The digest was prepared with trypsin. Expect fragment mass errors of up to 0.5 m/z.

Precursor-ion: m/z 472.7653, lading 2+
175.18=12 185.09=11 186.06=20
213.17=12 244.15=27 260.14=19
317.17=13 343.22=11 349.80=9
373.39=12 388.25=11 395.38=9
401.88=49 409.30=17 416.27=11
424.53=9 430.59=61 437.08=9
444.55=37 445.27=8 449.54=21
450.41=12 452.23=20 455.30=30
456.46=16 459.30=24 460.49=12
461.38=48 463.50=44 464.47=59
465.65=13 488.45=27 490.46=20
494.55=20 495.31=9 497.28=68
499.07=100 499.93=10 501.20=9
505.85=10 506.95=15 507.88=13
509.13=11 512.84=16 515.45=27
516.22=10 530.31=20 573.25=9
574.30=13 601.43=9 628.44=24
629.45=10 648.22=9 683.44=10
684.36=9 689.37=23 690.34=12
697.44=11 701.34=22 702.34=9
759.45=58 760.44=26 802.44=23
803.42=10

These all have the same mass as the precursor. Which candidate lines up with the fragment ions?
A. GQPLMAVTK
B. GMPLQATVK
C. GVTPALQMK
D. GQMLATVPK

The peptide is GQMLATVPK (D).

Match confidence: near certain
Assignments:
186.06	b2+
244.15	y2+
317.17	b3+
343.22	y3+
444.55	y8++
463.50	p-H2O++
501.20	b5+
515.45	y5+
628.44	y6+
629.45	y6+ isotope
701.34	b7+
702.34	b7+ isotope
759.45	y7+
760.44	y7+ isotope